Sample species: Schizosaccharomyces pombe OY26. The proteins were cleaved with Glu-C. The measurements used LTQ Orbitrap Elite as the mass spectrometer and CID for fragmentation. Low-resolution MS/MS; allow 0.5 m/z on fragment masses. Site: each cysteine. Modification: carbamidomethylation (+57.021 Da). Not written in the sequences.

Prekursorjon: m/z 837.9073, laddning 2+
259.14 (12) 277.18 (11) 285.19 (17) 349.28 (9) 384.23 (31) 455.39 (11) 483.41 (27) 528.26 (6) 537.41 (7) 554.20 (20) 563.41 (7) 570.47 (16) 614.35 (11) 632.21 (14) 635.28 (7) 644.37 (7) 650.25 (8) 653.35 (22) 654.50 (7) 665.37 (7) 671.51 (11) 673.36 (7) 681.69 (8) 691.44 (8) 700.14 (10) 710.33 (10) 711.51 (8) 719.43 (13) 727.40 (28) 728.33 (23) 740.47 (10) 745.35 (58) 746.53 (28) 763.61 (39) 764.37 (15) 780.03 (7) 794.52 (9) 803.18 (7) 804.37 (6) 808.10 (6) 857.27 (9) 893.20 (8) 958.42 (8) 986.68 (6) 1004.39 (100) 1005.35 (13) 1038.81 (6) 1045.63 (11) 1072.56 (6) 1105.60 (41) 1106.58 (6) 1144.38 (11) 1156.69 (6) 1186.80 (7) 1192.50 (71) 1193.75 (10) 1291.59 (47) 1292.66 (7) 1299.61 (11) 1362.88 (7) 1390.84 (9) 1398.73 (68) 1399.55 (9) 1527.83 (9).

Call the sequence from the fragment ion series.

The precursor at m/z 837.9073, charge 2+, has a neutral mass of 1673.800 Da.

From a start of water plus a proton (19.018), the y ions read from the C-terminal end:
y2 277.18: +258.16 = tentatively E + E
y(n) 719.43: +442.25 = a gap of unknown composition
y(n) 1004.39: +284.96 = possibly E + R, or V + W
y(n) 1105.60: +101.21 = T
y(n) 1192.50: +86.90 = S
y(n) 1291.59: +99.09 = V
y(n) 1390.84: +99.25 = V
Mass difference, last y ion to MH+: 283.97 = possibly F + H, or H + M(+15.99), or K/Q + R

Stepping through the b ions from the N-terminus, beginning from a proton (1.007):
b(n) 285.19: +284.18 = possibly F + H, or H + M(+15.99), or K/Q + R
b(n) 384.23: +99.04 = V
b(n) 483.41: +99.18 = V
b(n) 570.47: +87.06 = S
b(n) 671.51: +101.04 = T
b(n) 1186.80: +515.29 = a gap of unknown composition
b(n) 1299.61: +112.81 = L/I
b(n) 1398.73: +99.12 = V
b(n) 1527.83: +129.10 = E
Gap between the last b ion and the whole peptide (MH+, less water): 128.97 = E

b 1186.80 plus y 719.43 differs from the neutral mass plus two protons by 230.42 = possibly D + D, or E + T, or M + V

That gives [gap 284.18]VVST[gap 284.96][gap 230.42]LVEE; these steps do not settle the rest. I and L are not distinguished.

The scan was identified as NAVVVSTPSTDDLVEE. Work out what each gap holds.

The gap of 284.18 is NAV, calculated 284.148.
The gap of 284.96 is PST, calculated 285.132.
The gap of 230.42 is DD, calculated 230.054.
Total: 1673.800 Da calculated, 1673.800 Da from the precursor.

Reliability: 99%
Interpreted peaks: y2 at 277.18 | y6 at 719.43 | y9 at 1004.39 | y10 at 1105.60 | y11 at 1192.50 | y12 at 1291.59 | y13 at 1390.84 | b3 at 285.19 | b4 at 384.23 | b5 at 483.41 | b6 at 570.47 | b7 at 671.51 | b12 at 1186.80 | b13 at 1299.61 | b14 at 1398.73 | b15 at 1527.83 | y2-H2O at 259.14 | b7-H2O at 653.35 | a5 at 455.39 | a8 at 740.47 | y9 isotope at 1005.35 | y10 isotope at 1106.58 | y12 isotope at 1292.66 | b14 isotope at 1399.55